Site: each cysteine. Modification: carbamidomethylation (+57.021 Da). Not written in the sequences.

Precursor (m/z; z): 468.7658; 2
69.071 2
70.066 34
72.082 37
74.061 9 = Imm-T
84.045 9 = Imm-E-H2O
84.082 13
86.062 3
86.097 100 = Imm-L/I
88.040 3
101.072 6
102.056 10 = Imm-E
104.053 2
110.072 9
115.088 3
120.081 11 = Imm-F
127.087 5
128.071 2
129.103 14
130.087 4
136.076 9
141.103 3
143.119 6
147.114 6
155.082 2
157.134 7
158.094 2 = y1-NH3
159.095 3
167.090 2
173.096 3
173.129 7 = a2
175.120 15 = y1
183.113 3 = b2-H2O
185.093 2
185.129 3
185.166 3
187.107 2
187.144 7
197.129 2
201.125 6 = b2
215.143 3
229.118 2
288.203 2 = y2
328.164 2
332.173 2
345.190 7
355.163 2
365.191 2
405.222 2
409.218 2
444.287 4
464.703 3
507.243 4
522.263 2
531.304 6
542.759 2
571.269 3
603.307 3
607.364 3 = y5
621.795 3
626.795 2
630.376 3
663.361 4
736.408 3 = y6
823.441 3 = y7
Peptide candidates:
1. LSETAFIR (confidence 65%)
2. anything else (confidence 35%)

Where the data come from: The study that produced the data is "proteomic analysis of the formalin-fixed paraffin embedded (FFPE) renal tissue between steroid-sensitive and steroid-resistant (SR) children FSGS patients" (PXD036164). The sample comes from Homo sapiens. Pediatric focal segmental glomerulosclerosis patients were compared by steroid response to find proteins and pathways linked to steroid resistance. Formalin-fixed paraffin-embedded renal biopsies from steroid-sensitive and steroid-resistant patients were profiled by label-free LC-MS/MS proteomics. Conditions of this sample: material: kidney biopsy, formalin-fixed paraffin-embedded; clinical group: focal segmental glomerulosclerosis (children). Digestion was done with trypsin. The instrument was Q Exactive HF, and the fragmentation method was HCD.